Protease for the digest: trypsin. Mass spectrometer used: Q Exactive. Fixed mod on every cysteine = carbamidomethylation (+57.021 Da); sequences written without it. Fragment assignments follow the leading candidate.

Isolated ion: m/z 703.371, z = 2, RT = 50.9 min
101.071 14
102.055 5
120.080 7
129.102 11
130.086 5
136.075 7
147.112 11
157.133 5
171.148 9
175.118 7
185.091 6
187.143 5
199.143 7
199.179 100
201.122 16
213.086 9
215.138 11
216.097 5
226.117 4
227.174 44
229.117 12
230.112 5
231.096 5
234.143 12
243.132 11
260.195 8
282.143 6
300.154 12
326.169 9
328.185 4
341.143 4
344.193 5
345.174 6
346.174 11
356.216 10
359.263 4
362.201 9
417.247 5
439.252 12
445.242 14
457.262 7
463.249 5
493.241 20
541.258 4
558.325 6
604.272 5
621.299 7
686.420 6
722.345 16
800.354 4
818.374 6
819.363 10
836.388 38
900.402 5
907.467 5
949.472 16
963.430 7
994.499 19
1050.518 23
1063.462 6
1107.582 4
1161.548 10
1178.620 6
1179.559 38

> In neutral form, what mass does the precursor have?
It comes to 1404.727 Da, via (m/z − 1.00728) × 2.

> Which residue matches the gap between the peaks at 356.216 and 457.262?
The residue mass of threonine (T) is 101.048, which matches the gap of 101.046.

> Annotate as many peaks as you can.
m/z 101.071: Imm-Q
m/z 102.055: Imm-E
m/z 129.102: y1-H2O
m/z 130.086: y1-NH3
m/z 147.112: y1
m/z 187.143: TI-CO internal
m/z 199.179: a2
m/z 213.086: ET-H2O internal
m/z 215.138: TI internal
m/z 216.097: NT internal
m/z 227.174: b2
m/z 230.112: TQ internal
m/z 231.096: ET internal
m/z 234.143: y2
m/z 243.132: IE internal
m/z 344.193: y3-H2O
m/z 345.174: y3-NH3
m/z 356.216: b3
m/z 362.201: y3
m/z 439.252: b4-H2O
m/z 457.262: b4
m/z 493.241: y4
m/z 604.272: y5-NH3
m/z 621.299: y5
m/z 722.345: y6
m/z 818.374: y7-H2O
m/z 819.363: y7-NH3
m/z 836.388: y7
m/z 949.472: y8
m/z 1050.518: y9
m/z 1161.548: y10-H2O
m/z 1179.559: y10

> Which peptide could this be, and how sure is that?
IIETINTQMQSK
Confidence: 0.99
Another precursor seems to contribute: EVAISTETIQTSK (2+, m/z 703.87): b2 229.117, b3 300.154, y4 463.249, y8 907.467, y9 994.499, y10 1107.582, y11 1178.620